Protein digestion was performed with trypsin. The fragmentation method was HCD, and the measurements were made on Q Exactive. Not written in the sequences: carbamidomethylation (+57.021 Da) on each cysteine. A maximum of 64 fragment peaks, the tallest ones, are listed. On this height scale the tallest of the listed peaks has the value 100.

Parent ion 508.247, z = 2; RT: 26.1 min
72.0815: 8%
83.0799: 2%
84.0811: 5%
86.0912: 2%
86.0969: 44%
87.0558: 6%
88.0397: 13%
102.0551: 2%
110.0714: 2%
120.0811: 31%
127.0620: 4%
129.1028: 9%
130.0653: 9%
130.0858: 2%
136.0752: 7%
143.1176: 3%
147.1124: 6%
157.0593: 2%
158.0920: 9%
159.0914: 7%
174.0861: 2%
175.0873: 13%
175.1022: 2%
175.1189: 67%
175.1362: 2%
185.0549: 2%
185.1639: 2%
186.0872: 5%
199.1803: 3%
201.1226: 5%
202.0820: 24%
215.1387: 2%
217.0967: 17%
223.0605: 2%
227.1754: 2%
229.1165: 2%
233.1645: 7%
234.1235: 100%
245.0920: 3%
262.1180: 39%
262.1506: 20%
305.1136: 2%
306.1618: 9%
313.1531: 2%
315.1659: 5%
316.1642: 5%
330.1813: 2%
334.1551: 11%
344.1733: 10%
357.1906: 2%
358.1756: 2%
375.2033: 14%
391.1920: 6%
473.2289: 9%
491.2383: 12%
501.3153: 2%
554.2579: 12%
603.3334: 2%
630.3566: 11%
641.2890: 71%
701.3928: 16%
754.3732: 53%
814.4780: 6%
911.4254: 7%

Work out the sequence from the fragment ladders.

The 2+ precursor ion, m/z 508.247, has neutral mass 1014.479 Da.

y series, read from the C-terminus, beginning at water plus a proton (19.018):
y1 175.1189: +156.1011 = R
y2 262.1506: +87.0317 = S
y3 391.1920: +129.0414 = E
y4 554.2579: +163.0659 = Y
y5 641.2890: +87.0311 = S
y6 754.3732: +113.0842 = L/I
Last y -> MH+ (whole peptide): 261.11 = a gap that could be F + N

From the N-terminus, the b series, with one proton (1.007) as its origin:
b2 262.1180: +261.1107 = a gap that could be F + N
b3 375.2033: +113.0853 = L/I

These singly charged ions give only part of the sequence: <261.1107>LSYESR. L = Leu or Ile.

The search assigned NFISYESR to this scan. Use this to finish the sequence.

261.1107: NF, 261.111 by calculation
Peptide mass: 1014.477 Da (calculated).

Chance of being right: 0.99
Ions assigned:
175.12 y1
262.15 y2
391.19 y3
554.26 y4
641.29 y5
754.37 y6
262.12 b2
375.20 b3
158.09 y1-NH3
245.09 b2-NH3
357.19 b3-H2O
358.18 b3-NH3
87.06 a1
234.12 a2
201.12 internal IS
86.10 Imm-L/I
102.06 Imm-E
120.08 Imm-F
136.08 Imm-Y